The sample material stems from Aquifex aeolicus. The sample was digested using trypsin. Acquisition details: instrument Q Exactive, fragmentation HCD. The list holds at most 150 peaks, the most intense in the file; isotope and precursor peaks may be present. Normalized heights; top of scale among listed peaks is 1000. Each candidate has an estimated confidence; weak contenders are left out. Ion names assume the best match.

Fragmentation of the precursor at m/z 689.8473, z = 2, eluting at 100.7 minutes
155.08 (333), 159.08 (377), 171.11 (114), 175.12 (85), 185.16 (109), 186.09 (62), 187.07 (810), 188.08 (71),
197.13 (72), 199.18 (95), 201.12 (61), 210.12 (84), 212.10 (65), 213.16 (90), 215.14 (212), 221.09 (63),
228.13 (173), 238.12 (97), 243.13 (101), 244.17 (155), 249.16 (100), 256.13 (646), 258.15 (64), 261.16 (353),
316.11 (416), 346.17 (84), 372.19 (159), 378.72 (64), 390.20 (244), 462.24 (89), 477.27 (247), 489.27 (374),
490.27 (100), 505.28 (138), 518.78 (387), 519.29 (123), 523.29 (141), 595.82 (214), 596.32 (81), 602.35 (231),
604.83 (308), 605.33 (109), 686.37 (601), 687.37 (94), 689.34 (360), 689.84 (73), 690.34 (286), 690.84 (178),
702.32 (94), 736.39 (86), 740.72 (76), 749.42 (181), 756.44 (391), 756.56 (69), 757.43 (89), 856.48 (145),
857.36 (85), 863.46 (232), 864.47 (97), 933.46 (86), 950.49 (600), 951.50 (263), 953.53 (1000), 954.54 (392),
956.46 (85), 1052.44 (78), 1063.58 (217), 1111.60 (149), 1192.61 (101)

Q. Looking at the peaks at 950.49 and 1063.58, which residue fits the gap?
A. The two peaks differ by 113.09; this matches leucine or isoleucine (L/I), residue mass 113.08.

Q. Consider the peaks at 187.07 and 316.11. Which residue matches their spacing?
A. The gap equals 129.04 and corresponds to glutamate (E), which has a residue mass of 129.04.

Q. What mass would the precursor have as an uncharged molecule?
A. 1377.680 Da, the result of (m/z minus 1.00728) times 2.

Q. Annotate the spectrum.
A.
a2+: 159.08
b2+: 187.07
b2+ iso1: 188.08
y2+: 261.16
b3+: 316.11
y3-H2O+: 372.19
y3+: 390.20
y4+: 489.27
y4+ iso1: 490.27
y9-H2O++: 523.29
y5+: 602.35
prec++: 689.84
y6+: 749.42
y7+: 863.46
y8-NH3+: 933.46
y8+: 950.49
y8+ iso1: 951.50
y9+: 1063.58
y10+: 1192.61

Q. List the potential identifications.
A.
* GEELSNFIVENK [secure, 99%]

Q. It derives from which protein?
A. Periplasmic divalent cation tolerance protein (cutA, O67123), residues 16 to 27.